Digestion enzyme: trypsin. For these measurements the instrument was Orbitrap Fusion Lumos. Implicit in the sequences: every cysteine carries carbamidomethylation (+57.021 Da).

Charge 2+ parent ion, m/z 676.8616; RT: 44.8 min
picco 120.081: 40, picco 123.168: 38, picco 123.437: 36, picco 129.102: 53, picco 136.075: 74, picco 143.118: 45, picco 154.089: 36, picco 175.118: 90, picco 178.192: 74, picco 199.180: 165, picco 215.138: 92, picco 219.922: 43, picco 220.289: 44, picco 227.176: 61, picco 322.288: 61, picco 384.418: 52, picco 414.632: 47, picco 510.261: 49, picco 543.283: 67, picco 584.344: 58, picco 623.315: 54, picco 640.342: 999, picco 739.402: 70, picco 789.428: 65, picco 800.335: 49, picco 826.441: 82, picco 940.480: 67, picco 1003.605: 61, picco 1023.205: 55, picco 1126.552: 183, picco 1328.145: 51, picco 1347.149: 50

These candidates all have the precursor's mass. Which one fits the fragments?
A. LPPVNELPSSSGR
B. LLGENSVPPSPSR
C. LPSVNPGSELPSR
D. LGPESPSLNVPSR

Choose B, LLGENSVPPSPSR. Matched b and y ions per candidate: 1 for A, 8 for B, 1 for C and 2 for D.

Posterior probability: 0.99
What each peak is:
175.118 y1
199.180 a2
227.176 b2
510.261 b5-NH3
543.283 y5
623.315 y6-NH3
640.342 y6
739.402 y7
826.441 y8
940.480 y9
1126.552 y11